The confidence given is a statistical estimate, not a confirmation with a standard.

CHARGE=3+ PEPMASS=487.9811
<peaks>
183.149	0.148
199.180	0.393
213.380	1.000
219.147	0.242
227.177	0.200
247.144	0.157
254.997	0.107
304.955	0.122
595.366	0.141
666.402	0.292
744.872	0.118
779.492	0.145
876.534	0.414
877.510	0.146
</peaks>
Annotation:
595.37 → y5
666.40 → y6 +A
779.49 → y7 +L
876.53 → y8 +P
227.18 → b2 +LL
199.18 → a2
219.15 → int VF-CO
247.14 → int VF
Peptide: LLVFLPLAHVLAR (0.90)
Mods: none
Chemical formula: C72H120N18O14
Calculated mass: 1460.9231 Da
Share of listed intensity explained: 55%
From protein: Long-chain-fatty-acid--CoA ligase FadD15 (fadD15, O53521)
Position in protein: 227-239
Precursor neutral mass: 1460.921 Da
Order taken from the database: V3-L5, H9-R13

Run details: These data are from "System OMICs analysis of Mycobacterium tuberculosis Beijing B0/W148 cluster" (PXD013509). The sample derives from Mycobacterium tuberculosis. Sample details: material: cells; medium: Middlebrook 7H9 with OADC; extract: whole-cell lysate, in-gel trypsin digest. Digestion was done with trypsin. The mass spectrometer was Q Exactive.